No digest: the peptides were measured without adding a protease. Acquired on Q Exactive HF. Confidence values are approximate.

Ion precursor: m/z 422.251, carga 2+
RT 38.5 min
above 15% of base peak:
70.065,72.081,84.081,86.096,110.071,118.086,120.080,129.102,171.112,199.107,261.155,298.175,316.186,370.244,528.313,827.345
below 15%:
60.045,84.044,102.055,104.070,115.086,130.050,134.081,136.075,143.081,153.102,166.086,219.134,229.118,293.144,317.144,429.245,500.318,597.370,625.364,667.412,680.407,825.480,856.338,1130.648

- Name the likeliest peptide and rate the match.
  SAKAAVPTV (very strong)

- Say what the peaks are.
  * 60.045 = a1
* 70.065 = immonium P
* 72.081 = immonium V
* 84.081 = immonium K-NH3
* 115.086 = int AA-CO
* 118.086 = y1
* 143.081 = int AA
* 171.112 = int AV
* 199.107 = int PT
* 219.134 = y2
* 298.175 = y3-H2O
* 316.186 = y3
* 370.244 = int KAAV
* 429.245 = b5
* 500.318 = a6
* 528.313 = b6
* 597.370 = a7
* 625.364 = b7
* 667.412 = y7-H2O

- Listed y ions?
  y1, y2 and y3.

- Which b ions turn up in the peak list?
  b5, b6 and b7.

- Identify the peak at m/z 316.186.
  The identity of the m/z 316.186 peak is y3: the last 3 residues (PTV), charge 1+.